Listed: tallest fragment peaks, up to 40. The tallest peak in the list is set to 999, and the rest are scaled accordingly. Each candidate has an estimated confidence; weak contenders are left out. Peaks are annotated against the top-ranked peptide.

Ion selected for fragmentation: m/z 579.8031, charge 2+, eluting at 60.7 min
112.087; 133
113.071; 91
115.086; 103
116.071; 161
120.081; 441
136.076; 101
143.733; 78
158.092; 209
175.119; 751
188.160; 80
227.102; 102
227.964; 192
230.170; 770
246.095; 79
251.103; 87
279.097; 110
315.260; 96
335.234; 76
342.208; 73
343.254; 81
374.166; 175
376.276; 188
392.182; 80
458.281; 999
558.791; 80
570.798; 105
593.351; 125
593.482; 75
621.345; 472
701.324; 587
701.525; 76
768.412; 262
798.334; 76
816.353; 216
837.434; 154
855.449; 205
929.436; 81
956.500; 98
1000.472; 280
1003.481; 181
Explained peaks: immonium R-NH3 112.087; immonium F 120.081; immonium Y 136.076; y1-NH3 158.092; y1 175.119; intact tag 230.170; DY-CO internal 251.103; DY internal 279.097; a1 315.260; b1 343.254; y3-NH3 374.166; b2 458.281; precursor-H2O^2 570.798; a3 593.351; b3 621.345; y5 701.324; b4 768.412; y6-H2O 798.334; y6 816.353; b5-H2O 837.434; b5 855.449
Putative peptide: (+229.16)-IDYFSER (prob. 99%)
Mods: a TMT 6/10/11-plex tag on the N-terminus
Elemental formula: C50[13C]4H80N11[15N]O16
Theoretical neutral mass: 1157.5920 Da
Precursor mass error: -0.3 ppm
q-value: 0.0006
Protein: Annexin B9 (AnxB9, P22464)
Protein positions: 254-260
Protein's organism: Drosophila melanogaster
Neutral mass: 1157.592 Da
Order not shown by the fragments: none

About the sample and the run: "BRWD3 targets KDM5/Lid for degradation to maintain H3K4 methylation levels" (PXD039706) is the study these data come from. Sample species: Drosophila melanogaster. The sample: material: embryos; time: 18-24 h after egg laying; extract: anti-HA immunoprecipitation; mixed conditions: BRWD3-HA IP and Oregon-R control IP, 3 replicates each. Protein cleavage by trypsin. The peptide ions were fragmented by HCD; the mass spectrometer was Orbitrap Fusion.